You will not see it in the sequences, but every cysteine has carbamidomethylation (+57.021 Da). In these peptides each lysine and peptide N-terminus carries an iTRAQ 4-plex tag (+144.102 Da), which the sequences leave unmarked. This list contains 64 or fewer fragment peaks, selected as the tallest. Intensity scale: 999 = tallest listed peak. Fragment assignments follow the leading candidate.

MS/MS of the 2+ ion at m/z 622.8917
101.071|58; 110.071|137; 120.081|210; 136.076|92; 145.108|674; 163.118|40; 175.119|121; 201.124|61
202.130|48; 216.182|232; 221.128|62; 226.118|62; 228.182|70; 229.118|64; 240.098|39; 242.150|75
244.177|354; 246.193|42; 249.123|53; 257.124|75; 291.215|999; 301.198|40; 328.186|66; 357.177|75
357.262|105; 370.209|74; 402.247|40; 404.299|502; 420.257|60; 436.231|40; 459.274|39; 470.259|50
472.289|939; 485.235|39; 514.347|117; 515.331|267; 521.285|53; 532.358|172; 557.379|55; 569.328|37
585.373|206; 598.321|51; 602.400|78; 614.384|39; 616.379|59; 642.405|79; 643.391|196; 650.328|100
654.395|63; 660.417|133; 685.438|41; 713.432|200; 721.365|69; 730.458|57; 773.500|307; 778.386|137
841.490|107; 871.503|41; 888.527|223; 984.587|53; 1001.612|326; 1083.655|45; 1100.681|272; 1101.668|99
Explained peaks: y1 +K 291.215 | y2 +I 404.299 | y3 +Q 532.358 | y4 +Q 660.417 | y5 +L 773.500 | y6 +D 888.527 | y7 +L 1001.612 | b1 +V 244.177 | b2 +L 357.262 | b3 +D 472.289 | b4 +L 585.373 | b5 +Q 713.432 | b6 +Q 841.490 | y3-H2O 514.347 | y3-NH3 515.331 | y4-H2O 642.405 | y4-NH3 643.391 | y6-NH3 871.503 | y7-NH3 984.587 | a1 216.182 | a4 557.379 | a5 685.438 | precursor-NH3²⁺ 614.384 | LD-CO internal 201.124 | LD internal 229.118 | LQ internal 242.150 | QQ internal 257.124 | DLQ internal 357.177 | LQQ internal 370.209 | LDLQ internal 470.259 | DLQQ internal 485.235 | imm. Q 101.071 | intact tag 145.108
First choice: VLDLQQIK (0.99)
Formula: C51[13C]6H101N13[15N]2O15 | Error: -4.4 ppm | Share of listed intensity explained: 74% | Backbone bonds with an ion: 7 of 7 | Protein: 26S proteasome non-ATPase regulatory subunit 13 (Psmd13, Q9WVJ2) | Neutral mass: 1243.769 Da | Order not shown by the fragments: none

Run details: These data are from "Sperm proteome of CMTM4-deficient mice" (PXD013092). This one is from Mus musculus. Sample conditions: material: sperm; itraq mix: Cmtm4 knockout and wild type. The proteins had been digested by trypsin. MS used: Q Exactive.